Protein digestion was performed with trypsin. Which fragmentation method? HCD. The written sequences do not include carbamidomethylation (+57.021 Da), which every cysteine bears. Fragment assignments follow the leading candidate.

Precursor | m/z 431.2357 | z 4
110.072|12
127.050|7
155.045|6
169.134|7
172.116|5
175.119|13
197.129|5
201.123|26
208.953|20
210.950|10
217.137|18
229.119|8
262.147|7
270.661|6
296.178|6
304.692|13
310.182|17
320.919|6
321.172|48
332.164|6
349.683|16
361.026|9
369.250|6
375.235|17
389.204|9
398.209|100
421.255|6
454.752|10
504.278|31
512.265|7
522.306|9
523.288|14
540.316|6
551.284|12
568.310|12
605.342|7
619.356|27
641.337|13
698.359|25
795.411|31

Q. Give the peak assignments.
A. 175.119 is y(1), 375.235 is y(3), 504.278 is y(4), 641.337 is y(5), 321.172 is y(5)++, 698.359 is y(6), 349.683 is y(6)++, 795.411 is y(7), 398.209 is y(7)++, 454.752 is y(8)++, 512.265 is y(9)++, 389.204 is y(7)-H2O++, 155.045 is b(2)-NH3, 568.310 is b(6)-H2O, 201.123 is internal-SL, 229.119 is internal-ID, 110.072 is immonium H

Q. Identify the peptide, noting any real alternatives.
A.
  GNSLTLIDLPGHESLR (confident, 99%)

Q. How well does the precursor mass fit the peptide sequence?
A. Error +1.7 ppm vs. calculated m/z 431.2350.